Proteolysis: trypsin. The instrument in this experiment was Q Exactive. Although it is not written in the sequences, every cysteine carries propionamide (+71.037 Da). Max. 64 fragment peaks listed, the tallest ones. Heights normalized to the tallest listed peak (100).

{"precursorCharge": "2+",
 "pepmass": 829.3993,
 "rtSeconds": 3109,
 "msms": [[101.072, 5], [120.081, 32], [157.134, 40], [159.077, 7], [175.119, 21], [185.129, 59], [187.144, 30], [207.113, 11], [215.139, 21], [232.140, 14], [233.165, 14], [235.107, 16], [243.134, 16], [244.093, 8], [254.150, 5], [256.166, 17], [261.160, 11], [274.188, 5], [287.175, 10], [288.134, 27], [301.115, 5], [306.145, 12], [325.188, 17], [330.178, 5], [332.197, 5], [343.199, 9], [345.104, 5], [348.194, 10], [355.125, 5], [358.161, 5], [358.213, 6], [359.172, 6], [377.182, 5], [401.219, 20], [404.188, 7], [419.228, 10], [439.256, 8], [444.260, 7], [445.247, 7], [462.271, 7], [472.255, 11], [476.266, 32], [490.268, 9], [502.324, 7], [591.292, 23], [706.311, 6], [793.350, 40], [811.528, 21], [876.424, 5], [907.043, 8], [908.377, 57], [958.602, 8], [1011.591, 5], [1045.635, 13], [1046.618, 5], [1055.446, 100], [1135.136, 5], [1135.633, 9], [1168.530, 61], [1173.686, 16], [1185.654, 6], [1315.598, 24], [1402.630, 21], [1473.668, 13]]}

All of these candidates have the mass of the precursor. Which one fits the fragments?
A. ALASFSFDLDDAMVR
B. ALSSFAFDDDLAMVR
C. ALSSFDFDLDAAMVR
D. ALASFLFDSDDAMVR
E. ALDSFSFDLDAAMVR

D
Matched b and y ion counts: 13 for A, 5 for B, 5 for C, 15 for D and 5 for E.

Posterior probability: 99%
Interpreted peaks: 120.08 is immonium F, 157.13 is a2, 159.08 is AS internal, 175.12 is y1, 185.13 is b2, 207.11 is SF-CO internal, 233.17 is FL-CO internal, 235.11 is SF internal, 256.17 is b3, 261.16 is FL internal, 274.19 is y2, 288.13 is ASF-H2O internal, 306.15 is ASF internal, 325.19 is b4-H2O, 343.20 is b4, 348.19 is SFL internal, 419.23 is LASF internal, 462.27 is a5, 472.26 is b5-H2O, 476.27 is y4, 490.27 is b5, 591.29 is y5, 793.35 is y7, 908.38 is y8, 1055.45 is y9, 1168.53 is y10, 1315.60 is y11, 1402.63 is y12, 1473.67 is y13